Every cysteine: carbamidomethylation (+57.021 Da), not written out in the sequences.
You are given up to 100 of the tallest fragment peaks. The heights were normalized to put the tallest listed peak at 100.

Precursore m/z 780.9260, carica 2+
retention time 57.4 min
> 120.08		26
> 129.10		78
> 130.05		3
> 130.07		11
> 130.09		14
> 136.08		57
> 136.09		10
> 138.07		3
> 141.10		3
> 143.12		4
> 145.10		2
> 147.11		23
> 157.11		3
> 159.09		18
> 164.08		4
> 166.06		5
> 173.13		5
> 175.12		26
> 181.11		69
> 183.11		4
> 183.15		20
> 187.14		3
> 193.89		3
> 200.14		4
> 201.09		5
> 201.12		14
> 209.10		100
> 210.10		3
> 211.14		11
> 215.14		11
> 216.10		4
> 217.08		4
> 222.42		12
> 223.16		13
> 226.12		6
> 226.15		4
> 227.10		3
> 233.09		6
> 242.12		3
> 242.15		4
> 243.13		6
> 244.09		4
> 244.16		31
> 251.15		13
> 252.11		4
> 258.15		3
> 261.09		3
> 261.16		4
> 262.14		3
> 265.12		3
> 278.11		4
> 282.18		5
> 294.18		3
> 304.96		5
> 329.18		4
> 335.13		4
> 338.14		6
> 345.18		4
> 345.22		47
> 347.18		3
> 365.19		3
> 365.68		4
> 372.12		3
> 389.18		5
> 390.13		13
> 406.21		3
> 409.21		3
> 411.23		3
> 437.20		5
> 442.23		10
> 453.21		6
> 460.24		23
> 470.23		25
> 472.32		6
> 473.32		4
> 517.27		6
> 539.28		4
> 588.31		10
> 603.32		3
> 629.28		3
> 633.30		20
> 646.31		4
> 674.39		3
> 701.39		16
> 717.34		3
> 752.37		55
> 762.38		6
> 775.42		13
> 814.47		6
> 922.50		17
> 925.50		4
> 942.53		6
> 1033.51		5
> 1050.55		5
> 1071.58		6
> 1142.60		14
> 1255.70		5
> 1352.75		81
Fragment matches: 175.12 y1, 345.22 y3, 460.24 y4, 517.27 y5, 588.31 y6, 701.39 y7, 814.47 y8, 942.53 y9, 1071.58 y10, 1142.60 y11, 1255.70 y12, 1352.75 y13, 209.10 b2, 157.11 y1-18, 925.50 y9-17, 365.19 b7-18^2+, 365.68 b7-17^2+, 181.11 a2, 242.15 LAG internal, 244.09 AGN[Deamidated] internal, 282.18 APL internal, 411.23 PLAE internal, 442.23 LAEQ internal, 539.28 PLAEQ internal
Proposed peptides:
1. HAPLAEQILAGN[Deamidated]AVR (confidence 98%)
Modified residues: deamidation on N12; Monoisotopic mass: 1559.8420 Da; Backbone bonds with an ion: 12 of 14; Source protein: Bystin (Bysl, O54825); Organism: Mus musculus; Residues the ladder does not order: H1-A2, A13-V14

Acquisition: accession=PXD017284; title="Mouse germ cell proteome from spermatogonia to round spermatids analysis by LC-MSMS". The specimen is from Mus musculus. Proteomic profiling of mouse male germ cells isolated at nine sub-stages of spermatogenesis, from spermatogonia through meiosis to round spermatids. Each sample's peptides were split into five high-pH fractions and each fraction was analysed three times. Sample conditions: material: male germ cells; fraction: fraction 2. The peptides come from proteins digested with trypsin. For these measurements the instrument was Q Exactive HF and fragmentation was done by HCD.